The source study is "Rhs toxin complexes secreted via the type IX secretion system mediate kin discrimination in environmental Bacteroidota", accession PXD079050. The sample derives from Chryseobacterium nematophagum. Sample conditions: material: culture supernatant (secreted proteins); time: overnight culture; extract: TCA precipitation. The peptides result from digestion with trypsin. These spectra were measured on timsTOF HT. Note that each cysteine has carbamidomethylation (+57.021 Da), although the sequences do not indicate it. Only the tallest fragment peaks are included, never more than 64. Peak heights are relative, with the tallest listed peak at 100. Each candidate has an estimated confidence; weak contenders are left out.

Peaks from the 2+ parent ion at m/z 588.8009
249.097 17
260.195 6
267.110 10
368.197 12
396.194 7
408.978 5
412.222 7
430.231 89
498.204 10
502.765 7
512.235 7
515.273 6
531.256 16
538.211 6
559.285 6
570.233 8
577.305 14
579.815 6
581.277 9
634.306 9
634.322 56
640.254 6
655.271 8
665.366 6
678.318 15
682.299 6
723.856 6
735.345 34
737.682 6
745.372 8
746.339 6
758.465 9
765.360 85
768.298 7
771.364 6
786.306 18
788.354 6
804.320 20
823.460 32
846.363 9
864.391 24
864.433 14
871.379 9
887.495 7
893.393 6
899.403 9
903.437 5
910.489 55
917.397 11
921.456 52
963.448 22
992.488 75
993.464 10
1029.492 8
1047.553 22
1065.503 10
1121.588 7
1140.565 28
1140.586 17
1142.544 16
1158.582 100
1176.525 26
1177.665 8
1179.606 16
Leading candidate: EHSSFSEILK - 99%
Error: +4.2 ppm
Share of listed intensity explained: 18%
Precursor neutral mass: 1175.587 Da
Order taken from the database: S4-E7, L9-K10
Matched peaks:
249.097	b2-H2O
260.195	y2
267.110	b2
515.273	y9-H2O++
570.233	b5-H2O
786.306	b7-H2O
804.320	b7
823.460	y7
899.403	b8-H2O
910.489	y8
917.397	b8
1047.553	y9